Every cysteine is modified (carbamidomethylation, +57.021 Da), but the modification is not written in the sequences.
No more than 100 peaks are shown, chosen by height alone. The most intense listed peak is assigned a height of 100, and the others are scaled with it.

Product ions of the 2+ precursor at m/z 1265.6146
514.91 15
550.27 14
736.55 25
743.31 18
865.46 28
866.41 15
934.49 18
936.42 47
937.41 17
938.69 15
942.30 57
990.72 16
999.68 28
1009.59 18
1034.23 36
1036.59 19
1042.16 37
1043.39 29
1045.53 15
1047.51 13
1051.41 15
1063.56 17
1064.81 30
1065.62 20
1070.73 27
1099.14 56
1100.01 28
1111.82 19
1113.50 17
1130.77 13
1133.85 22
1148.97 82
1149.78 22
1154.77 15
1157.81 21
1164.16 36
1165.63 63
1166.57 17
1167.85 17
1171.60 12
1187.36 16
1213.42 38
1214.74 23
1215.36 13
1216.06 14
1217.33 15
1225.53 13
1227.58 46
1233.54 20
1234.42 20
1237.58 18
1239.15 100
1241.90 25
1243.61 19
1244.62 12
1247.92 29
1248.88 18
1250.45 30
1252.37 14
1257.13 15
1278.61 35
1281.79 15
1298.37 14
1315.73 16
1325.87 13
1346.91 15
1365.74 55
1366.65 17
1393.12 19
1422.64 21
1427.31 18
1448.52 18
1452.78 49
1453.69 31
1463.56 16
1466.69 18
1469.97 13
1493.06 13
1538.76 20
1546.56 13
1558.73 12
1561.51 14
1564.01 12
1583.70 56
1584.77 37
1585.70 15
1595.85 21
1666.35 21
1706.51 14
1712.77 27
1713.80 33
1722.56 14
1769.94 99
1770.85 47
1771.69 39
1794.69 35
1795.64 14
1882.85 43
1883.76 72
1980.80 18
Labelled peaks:
550.27	y_5
736.55	y_7
743.31	b_8-H2O
865.46	y_8
866.41	y_8 isotope
936.42	y_9
937.41	y_9 isotope
942.30	y_18++
999.68	y_19++
1047.51	y_10-NH3
1063.56	y_21++
1064.81	y_10
1065.62	y_10 isotope
1099.14	y_22++
1148.97	y_23++
1165.63	y_11 or b_12
1278.61	y_12
1365.74	y_13
1366.65	y_13 isotope
1452.78	y_14
1453.69	y_14 isotope
1466.69	b_15
1583.70	y_15
1584.77	y_15 isotope
1712.77	y_16
1713.80	y_16 isotope
1769.94	y_17
1770.85	y_17 isotope
1794.69	b_18
1795.64	b_18 isotope
1882.85	y_18
1980.80	b_20
Potential peptides:
1. SFVAGADIGEMSSLTQAEGEAFGKK (confident)
Modified residues: none
Chemical formula: C109H172N28O39S
Calculated monoisotopic mass: 2529.2057 Da
Mass error: +3.5 ppm
Measured neutral mass: 2529.215 Da

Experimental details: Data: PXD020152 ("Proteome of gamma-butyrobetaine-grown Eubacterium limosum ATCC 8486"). Taxonomy: Eubacterium limosum. Recorded for this sample: strain: ATCC 8486; genome: CP019962.1; material: cells; treatment: gamma-butyrobetaine as growth substrate; dose: 50 mM; medium: defined anaerobic low salt medium. Proteins were proteolysed with trypsin. The mass spectrometer used for acquisition was Orbitrap Fusion. The fragment scans are low resolution (about ±0.5 m/z).